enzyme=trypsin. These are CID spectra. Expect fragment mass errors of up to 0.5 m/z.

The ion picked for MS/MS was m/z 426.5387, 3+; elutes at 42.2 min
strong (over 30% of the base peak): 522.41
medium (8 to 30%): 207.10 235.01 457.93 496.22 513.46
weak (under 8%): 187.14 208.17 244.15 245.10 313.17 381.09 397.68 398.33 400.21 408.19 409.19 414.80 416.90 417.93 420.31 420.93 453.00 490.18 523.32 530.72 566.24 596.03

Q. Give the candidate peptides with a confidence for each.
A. SFEDSIEHSVK (confident, 99%)

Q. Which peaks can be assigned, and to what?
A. {"a2": 207.10, "b2": 235.01, "y7^2": 400.21, "y8^2": 457.93, "y9-H2O^2": 513.46, "y9^2": 522.41, "y10^2": 596.03}

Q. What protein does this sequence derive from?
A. Beta-galactosidase (SAMN02745229_03263, A0A1M6C3T4, Butyrivibrio fibrisolvens), residues 790 to 800.

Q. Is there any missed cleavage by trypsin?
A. No.

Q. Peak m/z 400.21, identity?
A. Identity of m/z 400.21: y7^2 - the last 7 residues (SIEHSVK), charge 2+.